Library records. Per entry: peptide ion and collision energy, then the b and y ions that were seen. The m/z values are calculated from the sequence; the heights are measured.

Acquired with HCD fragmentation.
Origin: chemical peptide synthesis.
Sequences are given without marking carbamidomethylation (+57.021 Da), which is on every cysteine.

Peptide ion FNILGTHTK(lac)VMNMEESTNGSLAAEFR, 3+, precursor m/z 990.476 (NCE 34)
175.119[789] "y1"
262.119[999] "b2"
297.156[87] "y5^2+"
322.187[507] "y2"
375.203[378] "b3"
451.230[156] "y3"
522.267[234] "y4"
592.327[78] "b10^2+"
593.304[400] "y5"
706.388[272] "y6"
783.415[109] "b7"
793.420[219] "y7"
850.442[996] "y8"
884.462[168] "b8"
1084.579[212] "b9"
1183.647[425] "b10"
1314.688[190] "b11"
1428.730[160] "b12"
1559.771[107] "b13"

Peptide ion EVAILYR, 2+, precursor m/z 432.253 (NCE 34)
175.119[433] "y1"
229.118[175] "b2"
300.155[37] "b3"
338.182[295] "y2"
451.266[999] "y3"
564.350[375] "y4"
635.388[896] "y5"
734.456[38] "y6"

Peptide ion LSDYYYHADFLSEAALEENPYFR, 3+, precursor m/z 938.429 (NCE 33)
175.119[296] "y1"
201.123[95] "b2"
291.655[17] "y4^2+"
316.150[76] "b3"
322.187[107] "y2"
479.214[26] "b4"
485.251[47] "y3"
564.735[24] "b9^2+"
582.303[617] "y4"
638.269[66] "b10^2+"
642.277[28] "b5"
694.812[39] "b11^2+"
696.346[449] "y5"
738.328[46] "b12^2+"
802.849[27] "b13^2+"
825.389[693] "y6"
838.367[43] "b14^2+"
942.399[85] "b7"
954.432[999] "y7"
1013.436[63] "b8"
1067.516[757] "y8"
1128.463[179] "b9"
1138.553[490] "y9"
1209.590[180] "y10"
1275.532[354] "b10"
1338.632[56] "y11"
1388.616[190] "b11"
1425.664[109] "y12"
1475.648[72] "b12"
1604.690[44] "b13"
1675.728[47] "b14"
1746.765[83] "b15"